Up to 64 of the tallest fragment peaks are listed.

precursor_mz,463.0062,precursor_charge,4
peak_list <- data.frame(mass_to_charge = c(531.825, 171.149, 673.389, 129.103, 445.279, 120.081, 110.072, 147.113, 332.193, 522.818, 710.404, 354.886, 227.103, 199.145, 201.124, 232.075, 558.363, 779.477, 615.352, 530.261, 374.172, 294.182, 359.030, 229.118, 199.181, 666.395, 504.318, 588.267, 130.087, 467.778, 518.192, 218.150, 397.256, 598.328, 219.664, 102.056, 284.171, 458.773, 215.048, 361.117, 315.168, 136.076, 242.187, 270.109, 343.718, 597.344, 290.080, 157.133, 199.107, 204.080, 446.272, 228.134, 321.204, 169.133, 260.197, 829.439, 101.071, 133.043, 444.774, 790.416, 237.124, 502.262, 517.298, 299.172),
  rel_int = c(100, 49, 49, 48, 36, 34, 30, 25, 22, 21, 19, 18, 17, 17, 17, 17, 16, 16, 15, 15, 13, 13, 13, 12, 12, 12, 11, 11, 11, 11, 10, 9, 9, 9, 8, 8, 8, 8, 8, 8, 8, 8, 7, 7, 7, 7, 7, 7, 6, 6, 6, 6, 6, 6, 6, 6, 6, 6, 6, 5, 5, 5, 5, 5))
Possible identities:
1) VVAC[Carbamidomethyl]ELDPRLVAELHK, 99%
Elemental formula: C81H137N23O24S
Matched intensity: 45%
Backbone bonds with an ion: 8 of 15
Species: Homo sapiens
Precursor neutral mass: 1847.996 Da
Peaks accounted for: Imm-E (102.056) | Imm-H (110.072) | y_1-18 (129.103) | y_1-17 (130.087) | Imm-C(cam) (133.043) | y_1 (147.113) | a_2 (171.149) | b_2 (199.145) | a_3 (242.187) | y_2 (284.171) | y_5(2+) (299.172) | y_9(3+) (354.886) | internal-AC[Carbamidomethyl]E (361.117) | y_3 (397.256) | internal-C[Carbamidomethyl]ELD (518.192) | y_9-18(2+) (522.818) | y_9(2+) (531.825) | internal-PRLVAE (666.395) | y_12(2+) (710.404) | y_13(2+) (790.416)

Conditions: organism=Homo sapiens. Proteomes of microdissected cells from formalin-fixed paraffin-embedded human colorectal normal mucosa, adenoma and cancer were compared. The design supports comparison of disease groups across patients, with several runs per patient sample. Sample conditions: material: colorectal tissue, microdissected cells (FFPE); clinical group: adenoma. The digesting enzyme was trypsin. Dissociation method: HCD.